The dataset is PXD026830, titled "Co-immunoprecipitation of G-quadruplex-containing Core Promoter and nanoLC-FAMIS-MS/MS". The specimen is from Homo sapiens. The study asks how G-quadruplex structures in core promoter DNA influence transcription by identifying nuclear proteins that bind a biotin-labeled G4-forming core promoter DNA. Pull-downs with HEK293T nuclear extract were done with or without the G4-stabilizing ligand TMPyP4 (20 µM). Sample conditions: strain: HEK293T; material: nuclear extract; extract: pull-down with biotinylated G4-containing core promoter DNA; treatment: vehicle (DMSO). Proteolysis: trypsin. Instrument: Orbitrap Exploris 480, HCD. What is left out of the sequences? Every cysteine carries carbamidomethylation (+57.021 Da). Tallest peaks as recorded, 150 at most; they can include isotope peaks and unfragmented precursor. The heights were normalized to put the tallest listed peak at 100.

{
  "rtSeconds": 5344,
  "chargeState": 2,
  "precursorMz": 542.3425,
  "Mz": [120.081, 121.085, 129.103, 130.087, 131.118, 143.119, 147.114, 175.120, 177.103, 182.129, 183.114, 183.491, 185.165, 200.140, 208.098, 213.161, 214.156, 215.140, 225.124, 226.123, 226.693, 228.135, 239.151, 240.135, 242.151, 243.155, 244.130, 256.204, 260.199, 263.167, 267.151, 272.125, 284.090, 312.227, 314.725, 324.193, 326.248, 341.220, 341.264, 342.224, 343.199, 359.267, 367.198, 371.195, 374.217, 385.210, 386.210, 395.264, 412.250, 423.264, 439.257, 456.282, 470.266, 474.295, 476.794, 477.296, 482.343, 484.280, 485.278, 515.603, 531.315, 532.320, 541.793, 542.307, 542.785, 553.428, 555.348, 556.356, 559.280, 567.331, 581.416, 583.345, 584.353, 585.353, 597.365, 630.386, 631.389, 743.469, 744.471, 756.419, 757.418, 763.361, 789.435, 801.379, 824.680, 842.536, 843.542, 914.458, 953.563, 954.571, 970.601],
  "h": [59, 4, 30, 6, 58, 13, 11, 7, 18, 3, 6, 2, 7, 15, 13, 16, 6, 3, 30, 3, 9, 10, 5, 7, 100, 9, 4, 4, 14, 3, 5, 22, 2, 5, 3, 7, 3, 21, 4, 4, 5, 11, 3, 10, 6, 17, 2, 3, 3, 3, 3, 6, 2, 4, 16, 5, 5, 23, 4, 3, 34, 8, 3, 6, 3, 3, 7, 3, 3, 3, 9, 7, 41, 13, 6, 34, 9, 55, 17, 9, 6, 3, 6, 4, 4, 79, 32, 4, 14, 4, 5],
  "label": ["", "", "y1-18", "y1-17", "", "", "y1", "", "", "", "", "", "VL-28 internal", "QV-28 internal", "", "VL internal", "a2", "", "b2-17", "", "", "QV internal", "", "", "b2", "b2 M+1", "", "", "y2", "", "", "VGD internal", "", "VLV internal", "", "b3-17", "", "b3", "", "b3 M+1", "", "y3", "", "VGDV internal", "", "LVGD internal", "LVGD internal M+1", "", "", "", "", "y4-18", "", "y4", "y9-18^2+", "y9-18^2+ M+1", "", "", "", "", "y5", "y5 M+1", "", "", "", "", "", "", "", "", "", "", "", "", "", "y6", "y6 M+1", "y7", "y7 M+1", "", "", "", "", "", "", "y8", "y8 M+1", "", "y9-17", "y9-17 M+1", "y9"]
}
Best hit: LQVLVGDVLK - very high, 99%
PTMs: none | Formula: C50H90N12O14 | Calculated mass: 1082.6699 Da | Mass error: +0.5 ppm | Matched intensity: 60% | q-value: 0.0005 | Source protein: Dimethyladenosine transferase (DIMT1, Q9UNQ2) | Measured neutral mass: 1082.670 Da | Stretches of unproven order: none